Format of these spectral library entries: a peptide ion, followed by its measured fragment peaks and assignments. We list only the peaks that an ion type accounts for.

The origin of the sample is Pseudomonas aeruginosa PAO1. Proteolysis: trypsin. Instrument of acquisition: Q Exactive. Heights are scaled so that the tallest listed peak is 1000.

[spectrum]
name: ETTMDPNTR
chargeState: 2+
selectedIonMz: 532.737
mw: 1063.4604
m/z	Relative	Annotation
175.12	33	y(1)
203.10	39	a(2)
213.09	47	b(2)-H2O
244.13	31	y(4)^2
314.14	108	b(3)-H2O
348.12	38	TMD internal
390.21	36	y(3)
487.26	1000	y(4)
602.29	170	y(5)
733.33	153	y(6)
834.38	107	y(7)
Certainty: secure, 99%

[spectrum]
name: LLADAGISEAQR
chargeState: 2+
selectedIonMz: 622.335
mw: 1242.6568
m/z	Relative	Annotation
157.13	40	LA-CO internal
158.09	94	y(1)-NH3
173.13	45	IS-CO internal
175.12	353	y(1)
185.13	42	LA internal
199.18	929	a(2)
201.12	42	IS internal
227.17	588	b(2)
298.21	67	b(3)
300.15	81	LAD internal
371.19	62	LADA internal
374.21	102	y(3)
503.26	81	y(4)
590.29	474	y(5)
760.39	687	y(7)
831.43	546	y(8)
946.46	433	y(9)
1017.50	1000	y(10)
Certainty: secure, 99%